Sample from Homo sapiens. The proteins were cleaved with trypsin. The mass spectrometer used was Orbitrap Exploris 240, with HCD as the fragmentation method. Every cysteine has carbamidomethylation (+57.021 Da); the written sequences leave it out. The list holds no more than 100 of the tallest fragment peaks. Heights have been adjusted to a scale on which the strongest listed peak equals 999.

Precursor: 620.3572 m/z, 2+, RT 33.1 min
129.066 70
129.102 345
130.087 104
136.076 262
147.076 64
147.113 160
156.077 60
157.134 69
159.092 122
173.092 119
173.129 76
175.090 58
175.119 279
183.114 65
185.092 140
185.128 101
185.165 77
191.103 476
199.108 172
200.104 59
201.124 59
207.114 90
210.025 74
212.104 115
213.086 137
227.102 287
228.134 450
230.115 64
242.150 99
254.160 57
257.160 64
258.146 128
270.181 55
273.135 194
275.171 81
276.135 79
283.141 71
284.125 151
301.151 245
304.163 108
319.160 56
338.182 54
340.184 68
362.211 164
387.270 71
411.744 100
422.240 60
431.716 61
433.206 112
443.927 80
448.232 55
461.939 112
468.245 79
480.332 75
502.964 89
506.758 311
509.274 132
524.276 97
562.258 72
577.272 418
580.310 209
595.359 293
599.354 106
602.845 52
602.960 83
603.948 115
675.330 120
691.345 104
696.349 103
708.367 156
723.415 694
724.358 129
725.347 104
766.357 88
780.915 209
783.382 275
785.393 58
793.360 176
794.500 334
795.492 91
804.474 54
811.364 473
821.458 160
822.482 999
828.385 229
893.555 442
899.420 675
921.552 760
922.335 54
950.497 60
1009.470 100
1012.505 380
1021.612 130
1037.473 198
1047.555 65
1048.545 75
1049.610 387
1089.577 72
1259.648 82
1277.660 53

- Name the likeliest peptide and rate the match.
  RPLIDQVVQTA (0.99)

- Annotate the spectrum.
  173.092 → y2-H2O
191.103 → y2
254.160 → b2
301.151 → y3-H2O
319.160 → y3
362.211 → b6++
411.744 → b7++
480.332 → b4
595.359 → b5
723.415 → b6
804.474 → b7-H2O
822.482 → b7
893.555 → a8
921.552 → b8
1021.612 → a9
1049.610 → b9

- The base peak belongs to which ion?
  The identity of the m/z 822.482 peak is b7: the first 7 residues (RPLIDQV), charge 1+.

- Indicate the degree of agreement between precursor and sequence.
  The computed m/z is 620.3564; the error is therefore +1.3 ppm.